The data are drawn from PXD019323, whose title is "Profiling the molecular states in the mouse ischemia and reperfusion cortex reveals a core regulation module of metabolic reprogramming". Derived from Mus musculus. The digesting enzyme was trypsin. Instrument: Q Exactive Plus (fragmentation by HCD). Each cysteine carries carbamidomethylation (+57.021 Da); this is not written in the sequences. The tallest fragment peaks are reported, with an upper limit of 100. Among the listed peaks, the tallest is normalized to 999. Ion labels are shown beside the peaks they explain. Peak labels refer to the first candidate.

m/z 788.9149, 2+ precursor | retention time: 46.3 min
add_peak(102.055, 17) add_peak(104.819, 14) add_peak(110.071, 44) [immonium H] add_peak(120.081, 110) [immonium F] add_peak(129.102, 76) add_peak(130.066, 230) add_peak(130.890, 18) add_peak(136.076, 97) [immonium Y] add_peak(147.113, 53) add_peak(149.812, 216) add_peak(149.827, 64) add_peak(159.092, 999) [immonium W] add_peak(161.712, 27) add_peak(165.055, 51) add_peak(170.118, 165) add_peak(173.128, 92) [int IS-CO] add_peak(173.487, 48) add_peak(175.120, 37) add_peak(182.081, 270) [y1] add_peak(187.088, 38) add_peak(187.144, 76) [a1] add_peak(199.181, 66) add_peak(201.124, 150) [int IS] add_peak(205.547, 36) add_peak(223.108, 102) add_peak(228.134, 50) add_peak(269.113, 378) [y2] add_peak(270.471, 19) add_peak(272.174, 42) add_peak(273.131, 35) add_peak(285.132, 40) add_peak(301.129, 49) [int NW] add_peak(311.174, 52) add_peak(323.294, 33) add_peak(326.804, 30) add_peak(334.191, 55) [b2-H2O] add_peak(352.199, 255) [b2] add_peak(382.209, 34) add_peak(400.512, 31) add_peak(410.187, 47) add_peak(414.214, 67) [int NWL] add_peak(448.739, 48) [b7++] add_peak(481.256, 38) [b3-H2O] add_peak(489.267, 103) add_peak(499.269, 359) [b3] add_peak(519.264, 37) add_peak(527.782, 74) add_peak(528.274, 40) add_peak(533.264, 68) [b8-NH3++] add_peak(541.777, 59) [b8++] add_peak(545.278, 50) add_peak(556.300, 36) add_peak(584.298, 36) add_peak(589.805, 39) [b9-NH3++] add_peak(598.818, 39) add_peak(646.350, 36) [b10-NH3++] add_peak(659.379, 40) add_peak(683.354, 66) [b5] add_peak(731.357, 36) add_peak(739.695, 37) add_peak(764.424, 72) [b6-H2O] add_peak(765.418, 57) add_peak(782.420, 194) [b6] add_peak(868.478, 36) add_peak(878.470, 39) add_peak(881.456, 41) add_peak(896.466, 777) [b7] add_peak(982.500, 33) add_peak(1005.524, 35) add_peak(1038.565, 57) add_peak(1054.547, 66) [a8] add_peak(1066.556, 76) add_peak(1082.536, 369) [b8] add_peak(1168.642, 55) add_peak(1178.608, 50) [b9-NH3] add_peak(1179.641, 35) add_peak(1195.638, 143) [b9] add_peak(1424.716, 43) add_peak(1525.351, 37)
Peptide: K(hib)HFPSVNWLISY (fairly confident)
Modified residues: hydroxyisobutyrylation on K1
Formula: C77H109N17O19
Matched intensity: 65%
Cleavages seen: 9 of 11
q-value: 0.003
Protein match: V-type proton ATPase catalytic subunit A (Atp6v1a, P50516)
Position in protein: 443-454
Neutral mass: 1575.815 Da
Cleavage: one end was not made by the enzyme